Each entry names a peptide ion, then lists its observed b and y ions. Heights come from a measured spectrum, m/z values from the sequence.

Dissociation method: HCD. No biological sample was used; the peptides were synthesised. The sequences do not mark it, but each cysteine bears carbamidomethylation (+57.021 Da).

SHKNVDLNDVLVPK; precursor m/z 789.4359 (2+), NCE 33
147.113 <140> y1+
225.098 <490> b2+
244.166 <999> y2+
343.234 <100> y3+
353.193 <110> b3+
467.236 <80> b4+
512.246 <170> b9++
561.781 <110> b10++
566.305 <80> b5+
618.323 <50> b11++
667.857 <20> b12++
681.331 <60> b6+
794.416 <20> b7+
908.458 <20> b8+
1012.567 <60> y9+
1023.485 <70> b9+
1111.636 <80> y10+
1122.554 <70> b10+
1225.679 <30> y11+
1235.638 <80> b11+
1334.706 <100> b12+

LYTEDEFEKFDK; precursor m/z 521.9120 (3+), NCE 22
147.113 <20> y1+
277.155 <290> b2+
378.202 <20> b3+
407.211 <10> y6++
471.732 <20> y7++
529.245 <40> y8++
593.767 <60> y9++
644.291 <999> y10++
725.822 <240> y11++
1057.484 <10> y8+

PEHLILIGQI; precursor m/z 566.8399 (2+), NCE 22
132.102 <190> y1+
260.160 <160> y2+
317.182 <719> y3+
352.211 <50> b6++
364.162 <60> b3+
408.753 <170> b7++
430.266 <300> y4+
437.263 <70> b8++
477.246 <210> b4+
501.293 <999> b9++
543.350 <400> y5+
590.330 <589> b5+
656.434 <60> y6+
703.414 <619> b6+
816.498 <849> b7+
873.519 <190> b8+
1001.578 <210> b9+

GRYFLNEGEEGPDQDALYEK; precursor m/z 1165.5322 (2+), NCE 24
147.113 <180> y1+
214.130 <140> b2+
276.155 <380> y2+
439.219 <769> y3+
552.303 <250> y4+
623.340 <999> y5+
637.346 <180> b5+
738.367 <140> y6+
751.389 <160> b6+
866.425 <749> y7+
880.431 <370> b7+
889.884 <130> b16++
946.427 <80> b17++
1066.495 <170> b9+
1135.527 <340> y10+
1195.538 <370> b10+
1252.559 <180> b11+
1264.569 <150> y11+
1450.633 <160> y13+
1464.639 <519> b13+
1707.724 <320> b15+
1891.846 <150> b17+

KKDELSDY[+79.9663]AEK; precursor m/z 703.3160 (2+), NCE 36
147.113 <462> y1+
257.197 <262> b2+
276.155 <200> y2+
347.193 <225> y3+
372.224 <162> b3+
501.267 <87> b4+
530.223 <100> b8++
565.742 <25> b9++
590.222 <550> y4+
614.351 <212> b5+
630.263 <75> b10++
639.268 <425> y10++
701.383 <87> b6+
705.249 <200> y5+
792.281 <737> y6+
816.410 <212> b7+
905.365 <412> y7+
1034.408 <237> y8+
1059.439 <100> b8+
1130.477 <200> b9+
1149.435 <999> y9+
1259.519 <287> b10+
1277.530 <325> y10+

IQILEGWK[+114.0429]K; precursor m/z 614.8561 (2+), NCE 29
147.113 <50> y1+
242.150 <999> b2+
355.234 <300> b3+
389.251 <150> y2+
437.743 <20> y6++
468.318 <40> b4+
494.285 <20> y7++
558.314 <50> y8++
575.330 <70> y3+
632.351 <390> y4+
761.394 <420> y5+
840.461 <10> b7+
874.478 <639> y6+
987.562 <939> y7+
1082.599 <10> b8+
1115.621 <50> y8+

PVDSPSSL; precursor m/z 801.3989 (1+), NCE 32
197.128 <230> b2+
219.134 <90> y2+
306.166 <80> y3+
312.155 <470> b3+
399.187 <639> b4+
403.219 <999> y4+
490.251 <230> y5+
496.240 <120> b5+
583.272 <90> b6+
605.278 <30> y6+
670.304 <70> b7+
704.346 <10> y7+

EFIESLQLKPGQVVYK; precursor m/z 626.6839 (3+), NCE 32
147.113 <210> y1+
277.118 <240> b2+
310.176 <380> y2+
395.727 <70> y7++
409.245 <90> y3+
459.774 <40> y8++
508.313 <50> y4+
580.345 <110> y10++
636.372 <20> y5+
636.887 <160> y11++
680.403 <509> y12++
693.393 <40> y6+
744.925 <769> y13++
790.446 <999> y7+
801.467 <290> y14++
875.001 <30> y15++
918.541 <250> y8+
1031.625 <180> y9+
1159.683 <40> y10+

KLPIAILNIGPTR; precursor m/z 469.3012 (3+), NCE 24
175.119 <20> y1+
187.113 <40> y3++
215.624 <30> y4++
242.186 <40> b2+
272.166 <30> y5++
276.167 <20> y2+
318.726 <30> b6++
329.188 <20> y6++
373.219 <290> y3+
375.268 <40> b7++
385.730 <30> y7++
430.241 <999> y4+
432.289 <50> b8++
452.323 <40> b4+
488.831 <20> b9++
523.360 <250> b5+
543.325 <250> y5+
582.859 <20> y11++
636.444 <519> b6+
657.368 <420> y6+
749.528 <130> b7+
770.452 <80> y7+
863.571 <360> b8+

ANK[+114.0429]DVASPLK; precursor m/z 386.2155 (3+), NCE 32
147.113 <350> y1+
179.128 <80> y3++
186.087 <200> b2+
214.616 <40> b3++
222.644 <30> y4++
260.197 <250> y2+
272.130 <40> b4++
357.250 <999> y3+
428.225 <90> b3+
444.282 <599> y4+
515.319 <639> y5+
543.252 <210> b4+
614.387 <150> y6+
642.321 <110> b5+
713.358 <10> b6+
729.414 <200> y7+
800.390 <10> b7+

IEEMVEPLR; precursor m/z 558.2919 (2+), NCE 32
175.119 <110> y1+
243.134 <519> b2+
288.203 <20> y2+
307.187 <10> y5++
372.177 <180> b3+
372.707 <10> y6++
385.256 <440> y3+
503.217 <20> b4+
514.298 <330> y4+
613.367 <410> y5+
744.407 <430> y6+
873.450 <999> y7+
1002.492 <370> y8+